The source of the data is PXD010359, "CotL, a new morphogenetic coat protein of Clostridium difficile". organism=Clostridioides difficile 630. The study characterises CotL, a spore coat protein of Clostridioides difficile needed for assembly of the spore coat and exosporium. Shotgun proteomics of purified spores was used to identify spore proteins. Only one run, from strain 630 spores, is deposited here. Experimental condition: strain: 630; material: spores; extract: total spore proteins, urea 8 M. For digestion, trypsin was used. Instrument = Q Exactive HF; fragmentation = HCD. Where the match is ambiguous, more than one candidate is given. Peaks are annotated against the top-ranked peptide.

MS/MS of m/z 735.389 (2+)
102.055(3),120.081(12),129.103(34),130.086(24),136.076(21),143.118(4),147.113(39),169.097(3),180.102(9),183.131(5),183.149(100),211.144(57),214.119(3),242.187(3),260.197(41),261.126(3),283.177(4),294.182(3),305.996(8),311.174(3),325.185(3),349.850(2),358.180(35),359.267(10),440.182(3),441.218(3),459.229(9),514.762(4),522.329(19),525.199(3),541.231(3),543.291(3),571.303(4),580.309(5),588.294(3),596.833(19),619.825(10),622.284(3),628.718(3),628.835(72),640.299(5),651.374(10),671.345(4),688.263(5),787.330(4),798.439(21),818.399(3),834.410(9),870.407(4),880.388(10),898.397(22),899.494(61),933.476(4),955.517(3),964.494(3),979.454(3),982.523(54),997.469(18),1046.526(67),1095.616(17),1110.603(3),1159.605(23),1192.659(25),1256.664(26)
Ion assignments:
y1	147.113
y2	260.197
y3	359.267
y4	522.329
y5	651.374
y6	798.439
y7	899.494
y8	1046.526
y9	1159.605
y9^2	580.309
y10	1256.664
y10^2	628.835
b3	214.119
b4	311.174
y1-H2O	129.103
y1-NH3	130.086
y2-H2O	242.187
y8-CH4SO	982.523
y8-H2O^2	514.762
y9-CH4SO	1095.616
y9-H2O^2	571.303
y10-CH4SO	1192.659
y10-CH4SO^2	596.833
y10-H2O^2	619.825
a4	283.177
internal PL-CO	183.149
internal PL	211.144
internal LM[Oxidation]	261.126
internal PLM[Oxidation]	358.180
internal FEY	440.182
internal PLM[Oxidation]T	459.229
internal M[Oxidation]TFE	525.199
internal TFEY	541.231
Imm-E	102.055
Imm-F	120.081
Imm-Y	136.076
Likeliest peptide: GGVPLM[Oxidation]TFEYVLK
Match probability: 99%
Modifications: oxidation on M6
Formula: C69H108N14O19S
Calculated monoisotopic mass: 1468.7636 Da
Share of listed intensity explained: 85%
Backbone bonds with an ion: 10 of 12
Measured neutral mass: 1468.763 Da
Stretches of unproven order: G1-V3